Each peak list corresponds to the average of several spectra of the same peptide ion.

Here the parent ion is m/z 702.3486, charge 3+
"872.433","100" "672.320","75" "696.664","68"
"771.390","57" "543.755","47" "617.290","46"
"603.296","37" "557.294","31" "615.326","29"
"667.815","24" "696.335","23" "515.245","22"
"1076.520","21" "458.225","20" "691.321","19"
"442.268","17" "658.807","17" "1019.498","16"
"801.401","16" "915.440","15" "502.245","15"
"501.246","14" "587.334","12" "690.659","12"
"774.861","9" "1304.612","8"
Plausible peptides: {"HNIHLWNNGFTVDDGPLR": "99%"}
Theoretical neutral mass: 2104.0239 Da; Cleavages seen: 11 of 17; Residues the ladder does not order: H1-H4, G15-R18
Assignments: 442.27 y4 | 458.23 b7²⁺ | 501.25 y9-H2O²⁺ | 502.25 b4 | 515.25 b8²⁺ | 543.76 b9²⁺ | 557.29 y5 | 587.33 a5 | 615.33 b5 | 617.29 b10²⁺ | 658.81 b11-H2O²⁺ | 667.82 b11²⁺ | 672.32 y6 | 696.34 precursor-H2O³⁺ | 696.66 precursor-NH3³⁺ | 771.39 y7 | 774.86 b13²⁺ | 801.40 b6 | 872.43 y8 | 915.44 b7 | 1019.50 y9 | 1076.52 y10 | 1304.61 y12

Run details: Sample origin: Zea mays. Peptide fragmentation: CID.